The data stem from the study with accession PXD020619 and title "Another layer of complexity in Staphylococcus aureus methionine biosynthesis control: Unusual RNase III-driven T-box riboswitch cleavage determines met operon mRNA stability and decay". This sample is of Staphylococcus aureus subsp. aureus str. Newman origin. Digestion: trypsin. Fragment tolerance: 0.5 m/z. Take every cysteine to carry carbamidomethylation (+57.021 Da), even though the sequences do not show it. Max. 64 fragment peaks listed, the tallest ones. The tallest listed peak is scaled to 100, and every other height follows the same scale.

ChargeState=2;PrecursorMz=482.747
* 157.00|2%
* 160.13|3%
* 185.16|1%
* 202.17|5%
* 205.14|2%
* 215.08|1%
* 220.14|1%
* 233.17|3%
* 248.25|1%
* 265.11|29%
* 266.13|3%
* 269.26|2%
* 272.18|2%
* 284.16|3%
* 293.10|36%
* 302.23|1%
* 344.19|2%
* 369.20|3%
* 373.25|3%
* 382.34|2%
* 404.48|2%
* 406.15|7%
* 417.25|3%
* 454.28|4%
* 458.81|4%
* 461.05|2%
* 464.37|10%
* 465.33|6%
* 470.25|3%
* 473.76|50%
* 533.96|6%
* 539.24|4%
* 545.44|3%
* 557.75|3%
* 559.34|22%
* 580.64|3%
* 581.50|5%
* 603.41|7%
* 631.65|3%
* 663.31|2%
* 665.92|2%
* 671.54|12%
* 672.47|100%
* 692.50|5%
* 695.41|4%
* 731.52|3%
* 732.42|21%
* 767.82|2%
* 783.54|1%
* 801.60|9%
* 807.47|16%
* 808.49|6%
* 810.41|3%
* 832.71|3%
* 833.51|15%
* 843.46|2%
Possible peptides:
1. YELGEAFK[Label:13C(6)15N(2)] (prob. 0.99)
Modified residues: a heavy SILAC label on K8
Elemental formula: C39[13C]6H65N7[15N]2O14
Calculated mass: 963.4793 Da
Matched intensity: 58%
What each peak is: 373.25 -> y3 +AFK[Label:13C(6)15N(2)], 559.34 -> y5 +GE, 672.47 -> y6 +L, 801.60 -> y7 +E, 293.10 -> b2 +YE, 406.15 -> b3 +L, 810.41 -> b7, 284.16 -> y2-18, 265.11 -> a2, 473.76 -> parent-18^2